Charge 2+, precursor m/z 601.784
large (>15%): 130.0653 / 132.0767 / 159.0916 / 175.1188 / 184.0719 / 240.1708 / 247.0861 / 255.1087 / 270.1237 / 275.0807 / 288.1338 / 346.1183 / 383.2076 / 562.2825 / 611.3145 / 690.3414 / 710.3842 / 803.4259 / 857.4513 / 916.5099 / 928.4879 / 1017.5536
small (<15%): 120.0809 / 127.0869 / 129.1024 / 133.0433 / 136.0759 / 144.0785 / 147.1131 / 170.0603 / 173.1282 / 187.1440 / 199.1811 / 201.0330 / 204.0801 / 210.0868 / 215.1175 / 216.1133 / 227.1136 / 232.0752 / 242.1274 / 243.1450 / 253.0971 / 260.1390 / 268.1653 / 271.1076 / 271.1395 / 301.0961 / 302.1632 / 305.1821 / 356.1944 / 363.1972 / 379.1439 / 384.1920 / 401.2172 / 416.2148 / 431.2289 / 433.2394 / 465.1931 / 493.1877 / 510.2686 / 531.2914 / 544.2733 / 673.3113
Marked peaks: 175.12 y1+, 363.20 y3+, 510.27 y4+, 611.31 y5+, 710.38 y6+, 857.45 y7+, 928.49 y8+, 275.08 b2+, 346.12 b3+, 493.19 b4+, 247.09 a2+, 465.19 a4+, 379.14 int C[Carbamidomethyl]AF, 120.08 immonium F, 133.04 immonium C(cam)
Matches: {"[Carbamidomethyl]-GC[Carbamidomethyl]AFVTFSTR": 0.90}
Explained intensity: 35% | Protein match: CUGBP Elav-like family member 2 (CELF2, O95319) | Taxon: Homo sapiens | Residues whose order the peaks leave open: G1-C2, S8-T9

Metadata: The material is from Homo sapiens. Cleavage enzyme: trypsin. Tandem mass spectra were obtained on Q Exactive HF by means of HCD fragmentation.